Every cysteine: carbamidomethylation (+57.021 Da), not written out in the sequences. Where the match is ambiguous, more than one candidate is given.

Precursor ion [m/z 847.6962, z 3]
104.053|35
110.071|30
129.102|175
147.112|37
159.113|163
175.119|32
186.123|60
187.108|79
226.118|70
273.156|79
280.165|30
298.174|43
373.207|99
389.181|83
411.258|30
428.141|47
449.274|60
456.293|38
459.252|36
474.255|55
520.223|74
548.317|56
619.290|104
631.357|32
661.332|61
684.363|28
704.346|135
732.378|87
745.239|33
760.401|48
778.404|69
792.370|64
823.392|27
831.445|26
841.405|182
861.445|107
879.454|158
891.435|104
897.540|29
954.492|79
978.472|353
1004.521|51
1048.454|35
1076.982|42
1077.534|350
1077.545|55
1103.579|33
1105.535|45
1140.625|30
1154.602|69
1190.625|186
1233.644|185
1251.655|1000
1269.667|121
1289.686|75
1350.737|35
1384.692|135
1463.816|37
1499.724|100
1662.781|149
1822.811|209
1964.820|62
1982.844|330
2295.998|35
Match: EDSGGLCCYDDEQDVWRPLAR
Chance of being right: 0.99
PTMs: only the fixed ones; Elemental formula: C105H157N31O39S2; Mass error: -1.1 ppm; Matched intensity: 37%; Bonds covered: 11 of 20
Peak identities: {"y1+": 175.119, "y4+": 456.293, "y7+": 897.540, "y7++": 449.274, "y9+": 1140.625, "y10+": 1269.667, "y11+": 1384.692, "y12+": 1499.724, "y13+": 1662.781, "y14+": 1822.811, "y15+": 1982.844, "y17++": 1076.982, "y10-H2O+": 1251.655, "y15-H2O+": 1964.820, "b5-H2O+": 428.141}

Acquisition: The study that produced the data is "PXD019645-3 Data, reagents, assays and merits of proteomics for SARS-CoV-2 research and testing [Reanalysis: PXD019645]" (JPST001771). The study provides deep proteomes of cell line models used in SARS-CoV-2 research (Calu-3, Caco-2, ACE2-transfected A549, Vero E6) and follows proteome changes upon SARS-CoV-2 infection of Vero E6 cells. It also builds spectral libraries for DIA and PRM assays of viral proteins. Recorded for this sample: material: cells. The peptides result from digestion with trypsin. The peptides were measured on Orbitrap Fusion Lumos.